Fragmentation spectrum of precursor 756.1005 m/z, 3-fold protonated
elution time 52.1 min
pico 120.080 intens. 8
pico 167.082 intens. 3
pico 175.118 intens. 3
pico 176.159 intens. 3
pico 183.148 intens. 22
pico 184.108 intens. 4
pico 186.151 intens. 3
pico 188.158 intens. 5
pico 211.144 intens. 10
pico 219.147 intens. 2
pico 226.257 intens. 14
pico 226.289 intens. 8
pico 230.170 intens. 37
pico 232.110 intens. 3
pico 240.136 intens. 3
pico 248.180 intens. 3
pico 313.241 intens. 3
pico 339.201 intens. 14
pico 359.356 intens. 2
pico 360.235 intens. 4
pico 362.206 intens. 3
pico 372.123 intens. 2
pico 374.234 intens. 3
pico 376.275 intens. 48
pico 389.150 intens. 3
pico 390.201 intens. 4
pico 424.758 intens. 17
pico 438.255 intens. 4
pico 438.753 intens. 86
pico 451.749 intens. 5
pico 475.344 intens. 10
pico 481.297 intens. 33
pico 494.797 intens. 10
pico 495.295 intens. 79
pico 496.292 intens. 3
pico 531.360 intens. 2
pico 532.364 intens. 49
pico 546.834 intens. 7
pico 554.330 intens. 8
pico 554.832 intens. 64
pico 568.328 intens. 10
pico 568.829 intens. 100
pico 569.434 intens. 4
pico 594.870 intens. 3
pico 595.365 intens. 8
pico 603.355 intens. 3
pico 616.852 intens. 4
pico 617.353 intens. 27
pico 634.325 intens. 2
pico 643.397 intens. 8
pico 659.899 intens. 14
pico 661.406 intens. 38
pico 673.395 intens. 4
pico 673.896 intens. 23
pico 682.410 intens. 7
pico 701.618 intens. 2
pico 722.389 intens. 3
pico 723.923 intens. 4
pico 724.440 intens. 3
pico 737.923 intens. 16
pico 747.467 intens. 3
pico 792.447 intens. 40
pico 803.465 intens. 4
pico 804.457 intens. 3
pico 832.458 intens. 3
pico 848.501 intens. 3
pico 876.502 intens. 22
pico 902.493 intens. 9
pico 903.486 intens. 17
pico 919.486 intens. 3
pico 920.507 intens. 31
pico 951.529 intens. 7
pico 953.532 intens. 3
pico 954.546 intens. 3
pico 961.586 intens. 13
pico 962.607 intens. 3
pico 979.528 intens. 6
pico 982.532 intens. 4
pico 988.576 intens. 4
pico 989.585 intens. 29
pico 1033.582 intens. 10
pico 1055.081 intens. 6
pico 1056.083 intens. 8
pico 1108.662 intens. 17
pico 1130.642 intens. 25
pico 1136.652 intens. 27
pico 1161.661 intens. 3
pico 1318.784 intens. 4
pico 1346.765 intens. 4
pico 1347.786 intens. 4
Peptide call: [+229.1629]-C[+57.0215]K[+229.1629]ELFPIQMEGVK[+229.1629], probability 99%
Modifications: a TMT 6/10/11-plex tag on the N-terminus, carbamidomethylation on C1, a TMT 6/10/11-plex tag on K2 and a TMT 6/10/11-plex tag on K13
Molecular formula: C94[13C]12H175N20[15N]3O26S2
Precursor mass error: -1.6 ppm
Bonds covered: 12 of 12
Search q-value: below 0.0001
Species: Homo sapiens
Observed mass: 2265.280 Da
Residues whose order the peaks leave open: none
Fragment assignments: imm. F 120.080, internal PI-CO 183.148, internal PI 211.144, cleaved tag 230.170, internal PIQ 339.201, a1 362.206, b2++ 374.234, y1 376.275, internal QME 389.150, b1 390.201, b3++ 438.753, y6-H2O++ 451.749, y2 475.344, b4++ 495.295, y3 532.364, b5++ 568.829, b6++ 617.353, y4-H2O 643.397, y4 661.406, b7++ 673.896, b8++ 737.923, y5 792.447, a3 848.501, b3 876.502, y6-H2O 902.493, y6-NH3 903.486, y6 920.507, a4 961.586, b4 989.585, y7 1033.582, a5 1108.662, y8 1130.642, b5 1136.652

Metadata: Species of origin: Homo sapiens. Sample details: strain: SaOS-2; material: osteosarcoma cells; tmt mix: MST4 overexpression and empty vector control, three replicates each. Protein digestion was performed with trypsin. Acquisition: HCD on Orbitrap Fusion.